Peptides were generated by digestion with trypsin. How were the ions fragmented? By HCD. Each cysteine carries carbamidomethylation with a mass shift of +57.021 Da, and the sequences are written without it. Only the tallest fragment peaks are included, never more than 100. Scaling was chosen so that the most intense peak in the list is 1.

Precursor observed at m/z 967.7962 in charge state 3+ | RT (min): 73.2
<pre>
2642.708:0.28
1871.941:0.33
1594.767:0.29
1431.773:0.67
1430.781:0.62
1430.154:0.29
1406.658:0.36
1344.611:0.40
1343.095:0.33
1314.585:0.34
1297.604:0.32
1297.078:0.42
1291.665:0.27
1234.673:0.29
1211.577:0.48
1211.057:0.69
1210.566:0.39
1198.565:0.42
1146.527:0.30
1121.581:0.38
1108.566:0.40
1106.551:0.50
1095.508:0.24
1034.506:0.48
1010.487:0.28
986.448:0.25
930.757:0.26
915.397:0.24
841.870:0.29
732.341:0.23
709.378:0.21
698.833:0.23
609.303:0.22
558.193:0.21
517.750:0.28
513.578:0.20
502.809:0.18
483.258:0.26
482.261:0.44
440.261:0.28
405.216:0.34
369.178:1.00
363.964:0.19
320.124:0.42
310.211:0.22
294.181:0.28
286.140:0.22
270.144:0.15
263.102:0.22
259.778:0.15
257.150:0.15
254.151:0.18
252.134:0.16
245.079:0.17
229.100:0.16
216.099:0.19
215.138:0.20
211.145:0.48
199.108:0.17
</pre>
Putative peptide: IPVGDPMFIECHVDANPTAEVEWFK (90%)
Modifications: only the fixed ones
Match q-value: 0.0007
Precursor neutral mass: 2900.367 Da
Residues whose order the peaks leave open: I1-P2, G4-D5, P6-H12, D14-N16, P17-V21, F24-K25
Annotated peaks:
294.18,y2
609.30,y4
1106.55,y9
1406.66,y12
1210.57,y20++
211.15,b2
310.21,b3
482.26,b5
698.83,b12++
1211.58,b22++